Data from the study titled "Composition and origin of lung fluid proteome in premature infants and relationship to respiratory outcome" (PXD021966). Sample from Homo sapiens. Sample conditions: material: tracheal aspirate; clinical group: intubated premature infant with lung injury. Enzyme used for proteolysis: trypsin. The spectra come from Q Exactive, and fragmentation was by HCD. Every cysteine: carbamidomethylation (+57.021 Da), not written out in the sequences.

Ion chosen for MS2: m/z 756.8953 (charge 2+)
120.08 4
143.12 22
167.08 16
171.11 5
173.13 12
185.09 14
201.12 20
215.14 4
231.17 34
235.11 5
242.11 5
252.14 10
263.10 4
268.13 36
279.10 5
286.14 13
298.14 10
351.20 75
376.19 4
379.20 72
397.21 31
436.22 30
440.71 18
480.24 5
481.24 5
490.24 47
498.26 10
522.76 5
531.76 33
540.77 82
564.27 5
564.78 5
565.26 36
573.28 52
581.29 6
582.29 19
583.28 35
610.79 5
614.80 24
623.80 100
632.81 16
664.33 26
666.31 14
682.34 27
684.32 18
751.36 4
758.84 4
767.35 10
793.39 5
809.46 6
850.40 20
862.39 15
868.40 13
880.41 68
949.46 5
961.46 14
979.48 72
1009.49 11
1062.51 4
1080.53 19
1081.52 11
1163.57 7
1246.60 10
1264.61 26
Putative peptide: EPAVGEPAEVTTTVL [0.99]
Modifications: none | Elemental formula: C66H109N15O25 | Calculated mass: 1511.7719 Da | Error: +2.7 ppm | Explained intensity: 40% | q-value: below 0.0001 | Protein match: Intercellular adhesion molecule 1 (ICAM1, P05362) | Cleavage: one end was not made by the enzyme | Stretches of unproven order: E1-A3, G5-E6, P7-A8, V14-L15
Interpreted peaks: 231.17 -> y2, 298.14 -> b3, 397.21 -> b4, 583.28 -> b6, 751.36 -> b8, 880.41 -> b9, 979.48 -> b10, 1080.53 -> b11, 379.20 -> b4-18, 436.22 -> b5-18, 565.26 -> b6-18, 862.39 -> b9-18, 961.46 -> b10-18, 1062.51 -> b11-18, 1163.57 -> b12-18, 1264.61 -> b13-18, 268.13 -> int. VGE-18, 286.14 -> int. VGE, 498.26 -> int. PAEVT